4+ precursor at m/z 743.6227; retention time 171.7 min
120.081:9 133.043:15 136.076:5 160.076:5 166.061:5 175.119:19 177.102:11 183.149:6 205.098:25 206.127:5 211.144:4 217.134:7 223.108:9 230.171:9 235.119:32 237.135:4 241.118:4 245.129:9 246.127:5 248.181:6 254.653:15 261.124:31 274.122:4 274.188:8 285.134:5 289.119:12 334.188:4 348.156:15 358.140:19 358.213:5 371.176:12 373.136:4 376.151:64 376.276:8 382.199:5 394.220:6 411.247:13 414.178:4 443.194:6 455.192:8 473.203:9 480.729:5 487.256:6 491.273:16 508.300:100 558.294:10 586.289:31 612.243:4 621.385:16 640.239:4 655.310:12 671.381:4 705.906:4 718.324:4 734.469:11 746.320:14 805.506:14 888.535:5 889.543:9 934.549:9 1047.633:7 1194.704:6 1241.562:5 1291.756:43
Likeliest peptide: [+42.0106]-M[+15.9949]YSPLC[+57.0215]LTQDEFHPFIEALLPHVR
Match probability: 45%
Next best: [+42.0106]-M[+15.9949]YSPIC[+57.0215]LTQDEFHPFIEALLPHVR (confidence 45%)
Leucine and isoleucine cannot be told apart here.
Neutral mass: 2970.462 Da
Peaks accounted for, assuming the first: y4 = 508.30; b3-64 = 376.15; y11 = 1291.76; b5-64 = 586.29; y1 = 175.12; y5 = 621.39; y4-17 = 491.27; y4(2+) = 254.65; Imm-C(cam) = 133.04; int. YSP = 348.16; y7 = 805.51; b6-64 = 746.32; y3 = 411.25; int. PLC[+57.0215] = 371.18; b2-64 = 289.12; y6 = 734.47; int. PFIEA = 558.29; b4-64 = 473.20; Imm-F = 120.08; y8 = 934.55; y2 = 274.19; y9 = 1047.63; y3-17 = 394.22; int. PFIE = 487.26; y10 = 1194.70; y3(2+) = 206.13; Imm-Y = 136.08; int. PFI = 358.21; int. PHV = 334.19; int. EFH = 414.18; y12-18(2+) = 705.91; int. PFIEAL = 671.38; int. QDE = 373.14

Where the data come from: Organism: Homo sapiens. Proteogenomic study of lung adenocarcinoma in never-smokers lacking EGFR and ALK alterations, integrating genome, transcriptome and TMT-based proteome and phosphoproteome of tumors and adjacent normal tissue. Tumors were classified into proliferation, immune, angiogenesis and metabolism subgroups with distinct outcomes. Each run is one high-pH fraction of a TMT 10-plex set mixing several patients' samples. Digestion: trypsin. These are HCD spectra acquired on Q Exactive.